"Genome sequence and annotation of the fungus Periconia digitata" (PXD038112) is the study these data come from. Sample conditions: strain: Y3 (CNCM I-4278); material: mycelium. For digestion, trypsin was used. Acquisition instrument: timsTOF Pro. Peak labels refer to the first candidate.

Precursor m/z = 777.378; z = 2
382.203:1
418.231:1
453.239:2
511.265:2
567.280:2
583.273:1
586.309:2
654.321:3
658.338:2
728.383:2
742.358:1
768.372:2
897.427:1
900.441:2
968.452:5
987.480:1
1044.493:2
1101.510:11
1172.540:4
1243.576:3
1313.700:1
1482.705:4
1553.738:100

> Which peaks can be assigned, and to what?
418.231: y4, 586.309: y6 +PA, 728.383: y8 +AA, 900.441: y10 +GD, 987.480: y11 +S, 1044.493: y12 +G, 1101.510: y13 +G, 1172.540: y14 +A, 1243.576: y15 +A, 1482.705: y18 +PAA, 382.203: b5, 453.239: b6 +A, 567.280: b8 +GG, 654.321: b9 +S, 968.452: b13, 768.372: p-H2O²⁺, 1553.738: p

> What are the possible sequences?
APAAAAGGSGDAAPAAAEK
Confidence: 0.99

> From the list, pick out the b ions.
b5, b6, b8, b9 and b13.